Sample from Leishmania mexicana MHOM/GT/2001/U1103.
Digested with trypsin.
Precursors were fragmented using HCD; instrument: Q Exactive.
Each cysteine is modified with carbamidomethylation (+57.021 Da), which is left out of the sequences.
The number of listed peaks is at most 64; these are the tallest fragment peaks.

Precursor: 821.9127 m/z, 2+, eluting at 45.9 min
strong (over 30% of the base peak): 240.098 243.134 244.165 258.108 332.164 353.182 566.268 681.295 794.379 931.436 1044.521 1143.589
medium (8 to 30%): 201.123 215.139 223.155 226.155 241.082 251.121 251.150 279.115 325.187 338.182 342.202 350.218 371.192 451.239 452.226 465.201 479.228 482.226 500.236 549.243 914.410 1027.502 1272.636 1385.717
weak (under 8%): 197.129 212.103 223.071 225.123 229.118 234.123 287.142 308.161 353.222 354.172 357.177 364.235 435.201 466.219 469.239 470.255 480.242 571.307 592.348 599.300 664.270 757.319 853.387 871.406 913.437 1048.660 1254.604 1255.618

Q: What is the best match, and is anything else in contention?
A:
  EQLEVLHIDNNYR (99%)

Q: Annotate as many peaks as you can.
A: y7 at 931.436, y4 at 566.268, y8 at 1044.521, b2 at 258.108, y6 at 794.379, b2-H2O at 240.098, b3-H2O at 353.182, y5 at 681.295, internal LE at 243.134, y9 at 1143.589, internal EV-CO at 201.123, y10 at 1272.636, y11 at 1385.717, internal LH at 251.150, b3 at 371.192, b4-H2O at 482.226, internal LH-CO at 223.155, b2-NH3 at 241.082, y7-NH3 at 914.410, b4 at 500.236, internal LEV at 342.202, internal VLH at 350.218, y4-NH3 at 549.243, y3 at 452.226, y8-NH3 at 1027.502, internal LE-CO at 215.139, y2 at 338.182, y7++ at 466.219, y5-NH3 at 664.270, b5 at 599.300, internal EV at 229.118, internal LHI at 364.235, y3-NH3 at 435.201, internal LE-H2O at 225.123, a5 at 571.307